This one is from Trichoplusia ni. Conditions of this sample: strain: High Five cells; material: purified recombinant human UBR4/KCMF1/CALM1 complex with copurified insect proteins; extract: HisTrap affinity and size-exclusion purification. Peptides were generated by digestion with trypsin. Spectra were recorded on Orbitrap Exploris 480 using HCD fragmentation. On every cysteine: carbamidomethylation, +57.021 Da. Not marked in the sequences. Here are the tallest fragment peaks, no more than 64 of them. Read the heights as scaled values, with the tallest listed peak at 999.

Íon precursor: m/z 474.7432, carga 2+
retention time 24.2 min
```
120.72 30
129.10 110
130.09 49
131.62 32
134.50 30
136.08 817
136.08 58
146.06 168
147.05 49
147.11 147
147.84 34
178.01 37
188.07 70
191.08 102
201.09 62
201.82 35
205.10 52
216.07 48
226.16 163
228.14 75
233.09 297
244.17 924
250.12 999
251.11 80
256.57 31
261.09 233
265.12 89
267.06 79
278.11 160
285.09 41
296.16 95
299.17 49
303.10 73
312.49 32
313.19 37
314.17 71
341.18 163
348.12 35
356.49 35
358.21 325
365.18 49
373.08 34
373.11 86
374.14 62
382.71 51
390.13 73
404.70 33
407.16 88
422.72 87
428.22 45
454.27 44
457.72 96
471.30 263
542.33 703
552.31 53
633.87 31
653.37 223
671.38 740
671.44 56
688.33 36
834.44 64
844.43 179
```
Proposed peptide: NYEALNPK, probability 99%
Mods: none
Formula: C42H65N11O14
Error: +0.6 ppm
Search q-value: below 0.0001
From protein: Chromodomain-helicase-DNA-binding protein Mi-2 homolog isoform X1 (LOC113504594, A0A7E5WPT3)
Position in protein: 998-1005
Protein's organism: Trichoplusia ni
Measured neutral mass: 947.472 Da
Residues whose order the peaks leave open: none
Ions assigned: 250.12 a2, 244.17 y2, 136.08 Imm-Y, 671.38 y6, 542.33 y5, 358.21 y3, 471.30 y4, 261.09 b2-NH3, 653.37 y6-H2O, 341.18 y3-NH3, 226.16 y2-H2O, 278.11 b2, 147.11 y1, 129.10 y1-H2O, 296.16 int. EAL-H2O, 407.16 b3, 228.14 int. LN, 390.13 b3-NH3, 314.17 int. EAL, 834.44 y7, 201.09 int. EA, 130.09 y1-NH3, 299.17 int. ALN, 428.22 int. EALN, 454.27 y4-NH3